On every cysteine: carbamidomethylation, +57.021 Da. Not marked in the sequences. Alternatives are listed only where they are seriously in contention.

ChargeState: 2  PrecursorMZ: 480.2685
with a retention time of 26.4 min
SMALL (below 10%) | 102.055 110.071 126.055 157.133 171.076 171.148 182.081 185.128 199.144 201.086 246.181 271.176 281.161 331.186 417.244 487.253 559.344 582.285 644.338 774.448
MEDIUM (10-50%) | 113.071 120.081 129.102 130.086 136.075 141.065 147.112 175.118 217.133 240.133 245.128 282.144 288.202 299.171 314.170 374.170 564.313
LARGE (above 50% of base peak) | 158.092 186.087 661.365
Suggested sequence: NAIPFELR (0.99)
Calculated monoisotopic mass: 958.5236 Da; Precursor error: -1.2 ppm; Bond coverage: 6 of 7; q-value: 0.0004; Order taken from the database: N1-A2
Interpreted peaks:
imm E	102.055
imm F	120.081
internal AI-CO	157.133
a2	158.092
y1	175.118
internal AI	185.128
b2	186.087
internal PF-CO	217.133
internal PF	245.128
a3	271.176
b3-H2O	281.161
b3-NH3	282.144
y2	288.202
b3	299.171
y5^2	331.186
internal PFE	374.170
y3	417.244
internal IPFE	487.253
y4	564.313
y5-NH3	644.338
y5	661.365
y6	774.448

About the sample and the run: Biological source: Equus caballus. Sample conditions: material: synovial fluid; extract: ProteoMiner depleted. The protease used was trypsin. Mass spectrometer: Q Exactive.